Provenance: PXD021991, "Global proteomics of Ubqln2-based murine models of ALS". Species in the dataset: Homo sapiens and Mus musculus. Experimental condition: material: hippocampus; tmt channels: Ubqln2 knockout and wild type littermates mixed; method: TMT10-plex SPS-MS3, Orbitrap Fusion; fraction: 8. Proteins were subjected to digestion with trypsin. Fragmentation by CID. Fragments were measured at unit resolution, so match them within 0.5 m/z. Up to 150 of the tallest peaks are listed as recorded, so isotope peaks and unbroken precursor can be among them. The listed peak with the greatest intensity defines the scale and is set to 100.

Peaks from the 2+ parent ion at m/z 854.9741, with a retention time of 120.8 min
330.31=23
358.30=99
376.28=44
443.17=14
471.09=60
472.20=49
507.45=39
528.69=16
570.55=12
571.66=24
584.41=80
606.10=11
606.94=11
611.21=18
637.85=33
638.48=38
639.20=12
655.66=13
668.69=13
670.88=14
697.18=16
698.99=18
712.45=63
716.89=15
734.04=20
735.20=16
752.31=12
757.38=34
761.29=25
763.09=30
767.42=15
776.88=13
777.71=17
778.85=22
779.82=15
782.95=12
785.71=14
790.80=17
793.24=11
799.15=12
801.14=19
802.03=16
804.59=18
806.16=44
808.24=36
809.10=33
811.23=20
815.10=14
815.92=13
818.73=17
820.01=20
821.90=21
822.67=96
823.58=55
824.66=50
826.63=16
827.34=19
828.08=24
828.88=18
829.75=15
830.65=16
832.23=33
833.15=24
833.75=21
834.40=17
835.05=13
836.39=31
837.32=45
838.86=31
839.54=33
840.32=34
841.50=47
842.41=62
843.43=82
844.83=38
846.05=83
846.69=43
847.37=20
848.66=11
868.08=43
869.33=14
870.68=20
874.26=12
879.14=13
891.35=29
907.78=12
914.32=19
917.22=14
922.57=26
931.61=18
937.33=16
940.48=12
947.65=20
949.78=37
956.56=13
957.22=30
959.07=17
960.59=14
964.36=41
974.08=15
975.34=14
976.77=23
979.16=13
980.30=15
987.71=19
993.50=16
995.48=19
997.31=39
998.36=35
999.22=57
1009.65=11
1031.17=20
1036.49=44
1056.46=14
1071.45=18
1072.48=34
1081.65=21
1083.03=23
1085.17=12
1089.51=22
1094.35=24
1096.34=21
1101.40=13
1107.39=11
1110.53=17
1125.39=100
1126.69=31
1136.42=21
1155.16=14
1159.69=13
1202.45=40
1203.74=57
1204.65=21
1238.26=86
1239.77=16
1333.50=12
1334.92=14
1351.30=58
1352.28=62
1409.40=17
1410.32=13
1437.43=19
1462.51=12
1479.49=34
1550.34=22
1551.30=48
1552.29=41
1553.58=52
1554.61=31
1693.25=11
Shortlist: {"(+229.16)-QLLQETEMMK(+229.16)": "almost certain"}
Elemental formula: C68[13C]8H131N15[15N]2O22S2
Organism: Mus musculus
Labelled peaks: {"376.28": "y1", "507.45": "y2", "638.48": "y3", "767.42": "y4", "997.31": "y6", "1125.39": "y7", "358.30": "b1", "471.09": "b2", "584.41": "b3", "712.45": "b4", "841.50": "b5", "1071.45": "b7", "1202.45": "b8", "330.31": "a1", "443.17": "a2", "846.05": "parent-H2O++"}